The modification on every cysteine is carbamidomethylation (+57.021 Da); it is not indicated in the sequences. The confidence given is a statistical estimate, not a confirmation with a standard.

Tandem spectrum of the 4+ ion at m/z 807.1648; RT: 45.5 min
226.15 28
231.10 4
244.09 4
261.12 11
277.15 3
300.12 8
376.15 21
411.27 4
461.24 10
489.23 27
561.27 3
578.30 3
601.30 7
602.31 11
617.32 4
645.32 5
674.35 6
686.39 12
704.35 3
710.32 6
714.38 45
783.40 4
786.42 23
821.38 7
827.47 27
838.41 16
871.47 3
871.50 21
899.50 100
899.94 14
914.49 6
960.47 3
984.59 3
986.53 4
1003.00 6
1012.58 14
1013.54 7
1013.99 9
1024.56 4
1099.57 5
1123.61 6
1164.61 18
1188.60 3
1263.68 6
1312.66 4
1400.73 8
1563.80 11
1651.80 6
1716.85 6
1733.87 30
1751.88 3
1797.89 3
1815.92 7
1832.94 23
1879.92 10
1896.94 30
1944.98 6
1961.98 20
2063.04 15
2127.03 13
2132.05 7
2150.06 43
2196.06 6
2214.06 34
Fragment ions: 261.12 [y2 +NQ], 710.32 [y6], 838.41 [y7 +K], 1164.61 [y10 +RAV], 1263.68 [y11 +V], 1400.73 [y12 +H], 1563.80 [y13 +Y], 1797.89 [y15 +SM[Oxidation]], 1896.94 [y16 +V], 2127.03 [y18 +TE], 2214.06 [y19 +S], 411.27 [b4], 786.42 [b7 +PDY], 899.50 [b8 +L], 1012.58 [b9 +I], 244.09 [y2-NH3], 821.38 [y7-NH3], 1733.87 [y15-CH4SO], 1832.94 [y16-CH4SO], 1879.92 [y16-NH3], 1961.98 [y17-CH4SO], 2150.06 [y19-CH4SO], 2196.06 [y19-H2O], 871.50 [a8], 984.59 [a9], 226.15 [internal-KP], 231.10 [internal-TE], 277.15 [internal-YL], 376.15 [internal-PDY], 489.23 [internal-PDYL], 601.30 [internal-PKPDY], 602.31 [internal-PDYLI], 714.38 [internal-PKPDYL]
Possible sequences:
* GKPKPDYLISTEVSM[Oxidation]YHVRAVKQGTYNQ	99%
Theoretical neutral mass: 3224.6288 Da
Mass error: +0.4 ppm
Share of listed intensity explained: 75%
Cleavages seen: 14 of 27
Neutral mass: 3224.630 Da
Order not shown by the fragments: G1-K4, P5-Y7, T11-E12, S14-M15, R19-V21, Q23-Y26, N27-Q28

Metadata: Proteomics-type runs of Bacillus samples. Recorded for this sample: organism: Bacillus sp. Protease for the digest: trypsin.